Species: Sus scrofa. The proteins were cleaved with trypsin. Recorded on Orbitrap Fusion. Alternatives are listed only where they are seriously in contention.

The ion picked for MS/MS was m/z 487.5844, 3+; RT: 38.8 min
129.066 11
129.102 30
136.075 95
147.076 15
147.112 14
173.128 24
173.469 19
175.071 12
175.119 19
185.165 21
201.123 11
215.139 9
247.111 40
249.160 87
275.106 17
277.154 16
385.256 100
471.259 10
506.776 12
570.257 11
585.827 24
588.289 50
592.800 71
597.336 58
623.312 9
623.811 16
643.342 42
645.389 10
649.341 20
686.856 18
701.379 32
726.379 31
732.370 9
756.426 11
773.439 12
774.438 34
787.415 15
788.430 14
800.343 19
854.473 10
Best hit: YLGDASKEPDPLR
Conf.: confident
Modifications: none
Monoisotopic mass: 1459.7307 Da
Error: +0.5 ppm
Cleavages seen: 9 of 12
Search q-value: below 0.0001
Protein match: NADH dehydrogenase [ubiquinone] 1 beta subcomplex subunit 7 (NDUFB7, F1SCH1)
Observed mass: 1459.731 Da
Order not fixed by the main ion series: G3-D4, P9-D10, P11-L12
Annotated peaks:
| m/z | ion |
|---|---|
| 136.08 | immonium Y |
| 175.12 | y1 |
| 249.16 | a2 |
| 277.15 | b2 |
| 385.26 | y3 |
| 471.26 | y8(2+) |
| 506.78 | y9(2+) |
| 592.80 | y11(2+) |
| 597.34 | y5 |
| 649.34 | y12(2+) |
| 726.38 | y6 |
| 854.47 | y7 |